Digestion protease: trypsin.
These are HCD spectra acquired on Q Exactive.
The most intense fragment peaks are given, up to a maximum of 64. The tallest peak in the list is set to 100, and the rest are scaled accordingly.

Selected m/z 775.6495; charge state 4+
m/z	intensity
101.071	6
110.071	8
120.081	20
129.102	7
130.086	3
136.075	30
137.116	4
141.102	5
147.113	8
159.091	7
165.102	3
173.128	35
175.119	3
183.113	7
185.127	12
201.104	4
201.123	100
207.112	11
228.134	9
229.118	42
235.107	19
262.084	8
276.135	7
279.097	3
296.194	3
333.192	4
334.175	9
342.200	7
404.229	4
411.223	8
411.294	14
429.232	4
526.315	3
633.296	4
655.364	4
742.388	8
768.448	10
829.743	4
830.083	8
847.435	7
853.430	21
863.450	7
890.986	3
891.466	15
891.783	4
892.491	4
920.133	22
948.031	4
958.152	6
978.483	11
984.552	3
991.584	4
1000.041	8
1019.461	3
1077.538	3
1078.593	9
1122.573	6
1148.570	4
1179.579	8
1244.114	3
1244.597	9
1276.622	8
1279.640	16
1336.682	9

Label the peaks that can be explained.
y1 (185.127) | y3 (411.294) | y4 (526.315) | y5 (655.364) | y6 (768.448) | y8 (991.584) | y11 (1336.682) | y16²⁺ (1000.041) | y19²⁺ (1179.579) | y20²⁺ (1244.114) | y20³⁺ (829.743) | y21²⁺ (1279.640) | y21³⁺ (853.430) | y23³⁺ (920.133) | b2 (229.118) | b3 (342.200) | b4 (429.232) | b7 (742.388) | b4-H2O (411.223) | a2 (201.123) | immonium H (110.071) | immonium F (120.081) | y20³⁺ iso1 (830.083)

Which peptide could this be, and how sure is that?
DIISIAEDEDLR(+10)VHFEESSK(+8)LEDLLR(+10)
Estimated probability: 0.99